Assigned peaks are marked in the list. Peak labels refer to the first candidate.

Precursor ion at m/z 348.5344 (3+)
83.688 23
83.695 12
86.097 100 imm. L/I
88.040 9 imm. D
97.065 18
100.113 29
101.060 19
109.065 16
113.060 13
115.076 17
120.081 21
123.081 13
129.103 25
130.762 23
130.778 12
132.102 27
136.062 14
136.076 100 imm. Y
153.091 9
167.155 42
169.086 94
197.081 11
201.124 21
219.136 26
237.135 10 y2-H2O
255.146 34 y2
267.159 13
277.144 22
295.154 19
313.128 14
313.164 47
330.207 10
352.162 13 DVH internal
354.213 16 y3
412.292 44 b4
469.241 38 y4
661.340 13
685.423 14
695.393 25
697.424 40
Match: KLLGYDVHV (prob. 0.99)
Mods: none | Chemical formula: C49H78N12O13 | Calculated monoisotopic mass: 1042.5811 Da | Error: +0.2 ppm | Share of listed intensity explained: 34% | Cleavages seen: 4 of 8 | Species: Homo sapiens | Residues whose order the peaks leave open: K1-G4, H8-V9

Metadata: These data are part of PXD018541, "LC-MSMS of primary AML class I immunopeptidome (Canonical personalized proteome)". Taxon: Homo sapiens. Conditions of this sample: material: xenograft tumor from NSG mouse; clinical group: acute myeloid leukemia; extract: MHC class I peptides. Prep note: protease digestion skipped. The instrument was Q Exactive HF.